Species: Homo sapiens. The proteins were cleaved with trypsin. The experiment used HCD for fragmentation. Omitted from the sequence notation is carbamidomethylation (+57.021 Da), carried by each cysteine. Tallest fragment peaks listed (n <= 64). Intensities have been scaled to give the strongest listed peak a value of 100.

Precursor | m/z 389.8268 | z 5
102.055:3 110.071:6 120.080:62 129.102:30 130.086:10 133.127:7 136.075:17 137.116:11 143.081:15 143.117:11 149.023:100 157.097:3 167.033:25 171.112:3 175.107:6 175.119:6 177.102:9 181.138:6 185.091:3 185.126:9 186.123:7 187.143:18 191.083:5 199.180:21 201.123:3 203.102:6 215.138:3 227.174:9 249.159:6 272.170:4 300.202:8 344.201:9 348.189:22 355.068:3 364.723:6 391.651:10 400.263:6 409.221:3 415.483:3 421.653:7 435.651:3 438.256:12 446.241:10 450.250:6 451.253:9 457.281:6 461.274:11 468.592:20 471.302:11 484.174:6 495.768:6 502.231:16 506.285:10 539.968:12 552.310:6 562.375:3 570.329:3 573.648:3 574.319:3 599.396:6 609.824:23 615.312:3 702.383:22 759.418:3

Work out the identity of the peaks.
- 102.055: E immonium
- 120.080: F immonium
- 175.119: y1
- 199.180: a2
- 227.174: b2
- 272.170: y2
- 300.202: y5++
- 364.723: y6++
- 400.263: y3
- 438.256: y7++
- 468.592: y12+++
- 471.302: y4
- 495.768: y8++
- 506.285: y13+++
- 539.968: y14+++
- 552.310: y9++
- 573.648: y15+++
- 599.396: y5
- 609.824: y10++
- 702.383: y12++

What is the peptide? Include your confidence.
LLTTIGKDLDFEKAKPR (0.99)

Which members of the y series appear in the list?
y1, y2, y3, y4, y5, y6, y7, y8, y9, y10, y12, y13, y14 and y15.

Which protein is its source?
Eukaryotic translation initiation factor 4 gamma 3 (EIF4G3, O43432), residues 932 to 948 (not unique: other genes encoding it, 1).